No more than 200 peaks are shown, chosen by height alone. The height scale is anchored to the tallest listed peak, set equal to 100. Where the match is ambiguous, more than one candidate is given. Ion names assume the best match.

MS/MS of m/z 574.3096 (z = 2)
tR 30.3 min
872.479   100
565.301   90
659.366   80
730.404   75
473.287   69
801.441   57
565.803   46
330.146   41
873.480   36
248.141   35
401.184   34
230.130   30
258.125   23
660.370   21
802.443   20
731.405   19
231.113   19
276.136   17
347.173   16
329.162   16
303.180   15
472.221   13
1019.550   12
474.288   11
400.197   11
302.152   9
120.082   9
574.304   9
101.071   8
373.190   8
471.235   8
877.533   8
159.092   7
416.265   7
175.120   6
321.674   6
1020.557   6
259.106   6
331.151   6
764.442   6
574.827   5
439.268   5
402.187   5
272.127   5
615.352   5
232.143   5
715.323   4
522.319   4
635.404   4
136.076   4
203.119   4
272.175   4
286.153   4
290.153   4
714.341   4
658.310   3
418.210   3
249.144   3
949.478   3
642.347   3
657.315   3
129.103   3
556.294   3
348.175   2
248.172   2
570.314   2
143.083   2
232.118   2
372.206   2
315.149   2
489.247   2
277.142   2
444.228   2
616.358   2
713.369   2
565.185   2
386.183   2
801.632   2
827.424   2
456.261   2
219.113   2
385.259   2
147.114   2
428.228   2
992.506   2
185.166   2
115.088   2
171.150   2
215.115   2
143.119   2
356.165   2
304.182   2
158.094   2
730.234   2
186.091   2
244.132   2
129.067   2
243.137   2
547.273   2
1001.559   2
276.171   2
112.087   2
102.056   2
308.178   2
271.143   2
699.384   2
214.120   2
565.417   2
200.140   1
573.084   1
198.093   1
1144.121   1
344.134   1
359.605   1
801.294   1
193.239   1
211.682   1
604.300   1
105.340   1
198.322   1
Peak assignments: y9+ 872.479, prec-H2O++ 565.301, y6+ 659.366, y7+ 730.404, y5+ 473.287, y8+ 801.441, prec-H2O++ iso1 565.803, b3-NH3+ 330.146, y9+ iso1 873.480, a2+ 248.141, b4-NH3+ 401.184, b2-H2O+ 258.125, y6+ iso1 660.370, y8+ iso1 802.443, y7+ iso1 731.405, b2+ 276.136, b3+ 347.173, b3-H2O+ 329.162, y3+ 303.180, b5-NH3+ 472.221, y10+ 1019.550, y5+ iso1 474.288, b4-H2O+ 400.197, imm F 120.082, prec++ 574.304, a1+ 101.071, b5-H2O+ 471.235, imm W 159.092, y4+ 416.265, y1+ 175.120, y6-NH3++ 321.674, y10+ iso1 1020.557, b2-NH3+ 259.106, b3-NH3+ iso1 331.151, b4-NH3+ iso1 402.187, y2+ 232.143, b7-NH3+ 715.323, y3-NH3+ 286.153, int(FAA) 290.153, b7-H2O+ 714.341, b4+ 418.210, a2+ iso1 249.144, b6-H2O+ 657.315, b3+ iso1 348.175, int(AA) 143.083, int(AWG) 315.149, b5+ 489.247, b2+ iso1 277.142, int(AAWG) 386.183, b8-H2O+ 827.424, y5-NH3+ 456.261, int(FA) 219.113, y9-NH3++ 428.228, int(AA-CO) 115.088, y2-NH3+ 215.115, y3+ iso1 304.182, y1-NH3+ 158.094, int(AG) 129.067, imm R-NH3 112.087, int(AAA) 214.120
Best candidate: QFAAAWGIAGR (very high, 99%)
Formula: C53H78N16O13; Theoretical neutral mass: 1146.5934 Da; Error: +9.8 ppm; Intensity explained: 83%; Bonds covered: 10 of 10; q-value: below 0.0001; Source protein: Methyltransferase type 11 domain-containing protein (C3Y92_20095, A0A4P6I635); Precursor neutral mass: 1146.605 Da
Another precursor seems to contribute: DGVLELHLPR (2+, m/z 574.83): b3+ 272.127, y2+ 272.175, y3+ 385.259, y4+ 522.319, y5+ 635.404, y6+ 764.442, y7+ 877.533

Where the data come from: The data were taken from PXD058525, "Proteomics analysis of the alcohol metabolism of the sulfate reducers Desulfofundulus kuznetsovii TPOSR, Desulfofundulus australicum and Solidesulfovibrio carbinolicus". Proteins were cut into peptides with trypsin. Spectra were recorded on Orbitrap Exploris 480 using HCD fragmentation.